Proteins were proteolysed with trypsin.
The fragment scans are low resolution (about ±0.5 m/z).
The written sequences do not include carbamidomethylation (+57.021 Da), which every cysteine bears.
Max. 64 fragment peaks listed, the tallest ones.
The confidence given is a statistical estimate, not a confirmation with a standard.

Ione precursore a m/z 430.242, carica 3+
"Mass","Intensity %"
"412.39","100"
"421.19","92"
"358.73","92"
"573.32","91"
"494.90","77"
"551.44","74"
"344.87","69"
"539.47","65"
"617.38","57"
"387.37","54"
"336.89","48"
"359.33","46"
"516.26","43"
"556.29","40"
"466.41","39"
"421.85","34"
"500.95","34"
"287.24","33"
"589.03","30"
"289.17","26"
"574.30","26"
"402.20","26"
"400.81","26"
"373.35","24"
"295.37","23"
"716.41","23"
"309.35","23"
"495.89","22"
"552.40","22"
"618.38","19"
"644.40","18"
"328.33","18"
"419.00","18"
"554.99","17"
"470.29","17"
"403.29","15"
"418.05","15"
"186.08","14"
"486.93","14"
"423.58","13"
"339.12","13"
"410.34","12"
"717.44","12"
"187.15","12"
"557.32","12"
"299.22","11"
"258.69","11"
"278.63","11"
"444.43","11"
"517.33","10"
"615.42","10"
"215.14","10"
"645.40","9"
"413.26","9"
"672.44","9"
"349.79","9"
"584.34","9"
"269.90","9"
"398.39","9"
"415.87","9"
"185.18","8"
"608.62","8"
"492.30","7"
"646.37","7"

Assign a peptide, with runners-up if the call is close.
AREIFVGNLNR (secure)

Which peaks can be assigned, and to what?
y5²⁺ 287.24
y2 289.17
b5²⁺ 309.35
y6²⁺ 336.89
b6²⁺ 358.73
b7²⁺ 387.37
y3 402.20
y7²⁺ 410.34
b8²⁺ 444.43
b4 470.29
b9²⁺ 500.95
y4 516.26
y4+i 517.33
y5 573.32
y5+i 574.30
b5 617.38
b5+i 618.38
y6 672.44
b6 716.41
b6+i 717.44